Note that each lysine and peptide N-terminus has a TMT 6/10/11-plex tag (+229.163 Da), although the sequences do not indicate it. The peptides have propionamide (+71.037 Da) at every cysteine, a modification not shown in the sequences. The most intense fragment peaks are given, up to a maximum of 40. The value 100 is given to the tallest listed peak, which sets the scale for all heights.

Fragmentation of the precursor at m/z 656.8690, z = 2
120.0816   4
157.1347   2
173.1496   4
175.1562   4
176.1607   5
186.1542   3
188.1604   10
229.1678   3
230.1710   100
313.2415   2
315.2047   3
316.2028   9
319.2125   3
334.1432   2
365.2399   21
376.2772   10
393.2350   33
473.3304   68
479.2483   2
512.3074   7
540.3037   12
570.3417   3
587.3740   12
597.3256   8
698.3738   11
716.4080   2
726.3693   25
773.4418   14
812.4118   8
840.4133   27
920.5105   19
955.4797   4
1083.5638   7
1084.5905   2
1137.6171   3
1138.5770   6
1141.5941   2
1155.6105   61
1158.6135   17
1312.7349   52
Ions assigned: 376.2772 -> y1, 473.3304 -> y2, 587.3740 -> y3, 773.4418 -> y5, 920.5105 -> y6, 393.2350 -> b1, 540.3037 -> b2, 597.3256 -> b3, 726.3693 -> b4, 840.4133 -> b5, 570.3417 -> y3-NH3, 365.2399 -> a1, 512.3074 -> a2, 698.3738 -> a4, 812.4118 -> a5, 1312.7349 -> prec, 334.1432 -> FGE internal, 120.0816 -> immonium F, 230.1710 -> whole tag
Ranking:
1) YFGENPK (0.99)
Explained intensity: 74%
Bond coverage: 6 of 6
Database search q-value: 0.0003

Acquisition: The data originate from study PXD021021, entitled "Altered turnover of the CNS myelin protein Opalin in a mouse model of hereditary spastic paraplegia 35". Source species: Mus musculus. The study asks how loss of fatty acid 2-hydroxylase (FA2H), the cause of spastic paraplegia 35, changes the protein make-up of central nervous system myelin. Brain myelin from wild-type and FA2H knockout mice aged 6, 13 and 17 months was compared by TMT-labelled quantitative proteomics. The sample: material: brain myelin; mixed conditions: wild type and FA2H knockout at 6, 13 and 17 months. The digest was prepared with trypsin. The experiment used LTQ Orbitrap Velos as its mass spectrometer. Fragments with a clear isotope pattern were recalculated as singly charged ions.